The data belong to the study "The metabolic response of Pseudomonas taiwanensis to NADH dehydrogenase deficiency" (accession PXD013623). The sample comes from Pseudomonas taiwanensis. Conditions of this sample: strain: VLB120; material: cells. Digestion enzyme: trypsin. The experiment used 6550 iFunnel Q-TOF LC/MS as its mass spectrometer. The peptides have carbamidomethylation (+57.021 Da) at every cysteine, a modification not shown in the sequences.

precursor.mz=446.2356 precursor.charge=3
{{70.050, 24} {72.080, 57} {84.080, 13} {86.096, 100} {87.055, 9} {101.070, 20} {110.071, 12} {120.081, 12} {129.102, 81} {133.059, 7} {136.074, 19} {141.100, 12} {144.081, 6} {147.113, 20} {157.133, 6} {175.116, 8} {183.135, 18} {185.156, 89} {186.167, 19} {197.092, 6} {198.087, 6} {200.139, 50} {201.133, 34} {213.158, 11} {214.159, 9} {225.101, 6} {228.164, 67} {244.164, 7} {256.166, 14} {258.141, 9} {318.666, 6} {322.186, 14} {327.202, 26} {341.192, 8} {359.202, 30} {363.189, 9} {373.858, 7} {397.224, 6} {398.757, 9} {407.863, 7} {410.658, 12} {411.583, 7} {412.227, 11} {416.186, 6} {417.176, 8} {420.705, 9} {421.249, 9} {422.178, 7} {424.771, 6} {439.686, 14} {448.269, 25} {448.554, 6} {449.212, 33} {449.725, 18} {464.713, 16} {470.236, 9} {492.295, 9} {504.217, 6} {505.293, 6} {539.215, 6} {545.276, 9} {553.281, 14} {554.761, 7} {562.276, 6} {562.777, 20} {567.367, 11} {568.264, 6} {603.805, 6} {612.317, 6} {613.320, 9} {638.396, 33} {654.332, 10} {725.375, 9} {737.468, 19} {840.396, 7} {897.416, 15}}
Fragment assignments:
  175.116 y(1) +R
  359.202 y(3) +PS
  553.281 y(5) +GH
  654.332 y(6) +T
  725.375 y(7) +A
  363.189 y(7)^2+
  840.396 y(8) +N[Deamidated]
  420.705 y(8)^2+
  897.416 y(9) +G
  449.212 y(9)^2+
  562.777 y(11)^2+ +NL
  612.317 y(12)^2+ +V
  213.158 b(2) +LV
  327.202 b(3) +N
  341.192 y(3)-H2O
  318.666 y(6)-H2O^2+
  603.805 y(12)-NH3^2+
  72.080 imm V
  86.096 imm L/I
  87.055 imm N
  110.071 imm H
Peptide candidates:
#1 LVNLGN[Deamidated]ATGHPSR, 0.99
Modified residues: deamidation on N6; Theoretical neutral mass: 1335.6895 Da; Error: -3.4 ppm; Explained intensity: 32%; Backbone bonds with an ion: 10 of 12; Protein match: Adenosylhomocysteinase (ahcY, A0ABR6V2R6); Protein's organism: Pseudomonas taiwanensis